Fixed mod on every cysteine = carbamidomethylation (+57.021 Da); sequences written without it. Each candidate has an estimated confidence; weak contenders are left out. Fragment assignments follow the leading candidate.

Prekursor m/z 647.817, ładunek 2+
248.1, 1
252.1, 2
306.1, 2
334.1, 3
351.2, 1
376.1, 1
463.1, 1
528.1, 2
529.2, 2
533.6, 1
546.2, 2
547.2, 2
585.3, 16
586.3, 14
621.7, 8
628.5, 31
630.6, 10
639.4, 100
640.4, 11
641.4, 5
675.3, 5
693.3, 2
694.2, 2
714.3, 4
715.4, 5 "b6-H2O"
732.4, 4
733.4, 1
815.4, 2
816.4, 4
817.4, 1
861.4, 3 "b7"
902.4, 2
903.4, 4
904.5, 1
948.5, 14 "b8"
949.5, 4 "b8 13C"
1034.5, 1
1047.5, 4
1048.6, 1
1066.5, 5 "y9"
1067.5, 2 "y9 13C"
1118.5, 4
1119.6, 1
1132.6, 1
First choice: (carb)-QGEEVFQSLSK (very likely, 90%)
Mods: carbamylation on the N-terminus
Chemical formula: C55H87N15O21
Calculated mass: 1293.6201 Da
Intensity explained: 11%
Backbone bonds with an ion: 3 of 10
Protein's organism: Homo sapiens

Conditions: Species in the dataset: Homo sapiens and Mus musculus. Sample conditions: method: CID, ion trap MS/MS peak list (MaxQuant). Enzyme: trypsin. Low-resolution MS/MS; allow 0.5 m/z on fragment masses.